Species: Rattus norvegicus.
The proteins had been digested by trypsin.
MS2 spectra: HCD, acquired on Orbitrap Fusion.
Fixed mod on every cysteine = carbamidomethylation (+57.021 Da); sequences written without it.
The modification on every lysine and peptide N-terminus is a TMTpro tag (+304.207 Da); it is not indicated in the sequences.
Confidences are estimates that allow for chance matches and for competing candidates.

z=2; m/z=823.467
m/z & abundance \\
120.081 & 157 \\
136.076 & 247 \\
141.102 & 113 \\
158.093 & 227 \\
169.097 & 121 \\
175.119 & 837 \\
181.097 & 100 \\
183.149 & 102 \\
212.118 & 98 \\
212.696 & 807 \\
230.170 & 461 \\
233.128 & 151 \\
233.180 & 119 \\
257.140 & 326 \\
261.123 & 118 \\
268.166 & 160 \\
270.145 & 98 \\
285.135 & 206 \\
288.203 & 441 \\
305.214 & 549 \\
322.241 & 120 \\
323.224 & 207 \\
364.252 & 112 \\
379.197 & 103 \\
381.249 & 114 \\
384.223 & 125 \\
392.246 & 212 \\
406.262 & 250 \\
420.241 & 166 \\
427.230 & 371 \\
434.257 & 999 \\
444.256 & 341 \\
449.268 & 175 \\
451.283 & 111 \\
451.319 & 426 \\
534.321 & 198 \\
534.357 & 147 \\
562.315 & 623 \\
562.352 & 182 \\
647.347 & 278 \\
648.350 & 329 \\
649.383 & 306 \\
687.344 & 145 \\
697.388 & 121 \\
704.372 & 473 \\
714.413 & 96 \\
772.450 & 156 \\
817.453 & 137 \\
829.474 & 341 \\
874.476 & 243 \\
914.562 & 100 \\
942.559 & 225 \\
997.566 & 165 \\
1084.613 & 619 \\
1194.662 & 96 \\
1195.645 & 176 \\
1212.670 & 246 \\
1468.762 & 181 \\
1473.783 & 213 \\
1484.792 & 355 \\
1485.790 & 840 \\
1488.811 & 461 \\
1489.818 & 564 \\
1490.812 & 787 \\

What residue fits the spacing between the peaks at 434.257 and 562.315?
The gap equals 128.058 and corresponds to glutamine (Q), which has a residue mass of 128.059.

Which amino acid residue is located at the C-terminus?
R, that is, arginine.

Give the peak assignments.
y1 +R at 175.12; y4 +PAT at 444.26; y6 +PY at 704.37; y7 +L at 817.45; y8 +G at 874.48; y10 +PL at 1084.61; y11 +Q at 1212.67; b1 +E at 434.26; b2 +Q at 562.32; b4 +PL at 772.45; b5 +G at 829.47; b6 +L at 942.56; y1-NH3 at 158.09; y4-NH3 at 427.23; y6-NH3 at 687.34; y11-H2O at 1194.66; y11-NH3 at 1195.65; a1 at 406.26; a2 at 534.32; a6 at 914.56; internal PLG at 268.17; internal PAT at 270.15; internal PLGL at 381.25; imm. Y at 136.08; tag ion at 305.21

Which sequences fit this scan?
EQPLGLPYPATR, high, 99%